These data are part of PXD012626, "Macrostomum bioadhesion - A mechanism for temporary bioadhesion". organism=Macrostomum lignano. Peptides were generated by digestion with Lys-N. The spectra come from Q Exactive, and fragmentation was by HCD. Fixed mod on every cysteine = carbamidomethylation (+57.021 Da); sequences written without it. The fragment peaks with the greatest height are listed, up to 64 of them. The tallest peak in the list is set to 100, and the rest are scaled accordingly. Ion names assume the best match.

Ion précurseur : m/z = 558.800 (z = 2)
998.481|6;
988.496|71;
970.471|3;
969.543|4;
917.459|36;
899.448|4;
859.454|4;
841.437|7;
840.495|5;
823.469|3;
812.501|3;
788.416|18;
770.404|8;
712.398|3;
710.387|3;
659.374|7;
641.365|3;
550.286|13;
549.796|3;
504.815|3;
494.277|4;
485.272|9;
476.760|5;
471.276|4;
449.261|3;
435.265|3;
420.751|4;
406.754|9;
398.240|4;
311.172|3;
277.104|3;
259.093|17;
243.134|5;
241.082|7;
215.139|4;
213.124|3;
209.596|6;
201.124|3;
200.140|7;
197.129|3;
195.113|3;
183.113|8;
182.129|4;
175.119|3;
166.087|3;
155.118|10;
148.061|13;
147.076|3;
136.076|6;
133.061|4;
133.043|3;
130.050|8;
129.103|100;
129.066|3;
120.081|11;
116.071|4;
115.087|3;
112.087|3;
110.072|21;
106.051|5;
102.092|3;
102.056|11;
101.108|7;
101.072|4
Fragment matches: 148.061 [y1 +E]; 277.104 [y2 +E]; 659.374 [y5 +RLL]; 788.416 [y6 +E]; 917.459 [y7 +E]; 988.496 [y8 +A]; 200.140 [b2 +KA]; 840.495 [b7]; 420.751 [b7^2]; 969.543 [b8 +E]; 485.272 [b8^2]; 130.050 [y1-H2O]; 259.093 [y2-H2O]; 641.365 [y5-H2O]; 770.404 [y6-H2O]; 899.448 [y7-H2O]; 182.129 [b2-H2O]; 183.113 [b2-NH3]; 311.172 [b3-H2O]; 710.387 [b6-NH3]; 823.469 [b7-NH3]; 476.760 [b8-NH3^2]; 101.108 [a1]; 812.501 [a7]; 549.796 [prec-H2O^2]; 550.286 [prec-NH3^2]; 215.139 [internal LE-CO]; 243.134 [internal LE]; 102.056 [immonium E]; 112.087 [immonium R-NH3]
Proposed peptides: {"KAEERLLEE": "99%"}
Mods: none
Chemical formula: C47H81N13O18
Intensity explained: 53%
Source protein: Tropomyosin (A0A1I8HY95)
Neutral mass: 1115.585 Da